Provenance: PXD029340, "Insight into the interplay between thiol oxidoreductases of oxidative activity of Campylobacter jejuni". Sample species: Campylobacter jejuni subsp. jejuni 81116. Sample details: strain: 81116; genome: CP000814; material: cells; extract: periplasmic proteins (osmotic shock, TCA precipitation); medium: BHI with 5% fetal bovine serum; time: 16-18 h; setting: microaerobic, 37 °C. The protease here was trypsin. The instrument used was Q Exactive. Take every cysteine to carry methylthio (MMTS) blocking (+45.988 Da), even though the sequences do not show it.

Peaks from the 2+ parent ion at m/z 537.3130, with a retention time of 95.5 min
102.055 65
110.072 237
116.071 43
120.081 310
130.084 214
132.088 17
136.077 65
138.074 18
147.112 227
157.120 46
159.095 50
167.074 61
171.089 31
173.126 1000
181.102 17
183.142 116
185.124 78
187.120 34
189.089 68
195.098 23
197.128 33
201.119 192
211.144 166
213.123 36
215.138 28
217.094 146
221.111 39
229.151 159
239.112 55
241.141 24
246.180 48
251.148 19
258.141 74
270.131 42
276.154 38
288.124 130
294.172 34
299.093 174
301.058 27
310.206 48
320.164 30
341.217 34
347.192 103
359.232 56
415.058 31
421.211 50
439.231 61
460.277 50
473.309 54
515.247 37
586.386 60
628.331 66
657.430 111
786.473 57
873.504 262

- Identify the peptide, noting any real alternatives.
  1. SLSEALNLVK (prob. 99%)

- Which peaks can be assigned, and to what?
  {"y1+": 147.112, "y2+": 246.180, "y4+": 473.309, "y5+": 586.386, "y6+": 657.430, "y7+": 786.473, "y8+": 873.504, "y1-NH3+": 130.084, "y2-NH3+": 229.151, "a2+": 173.126, "internal LNL": 341.217, "E immonium": 102.055}

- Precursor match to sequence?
  Expected m/z 537.3137; deviation -1.3 ppm.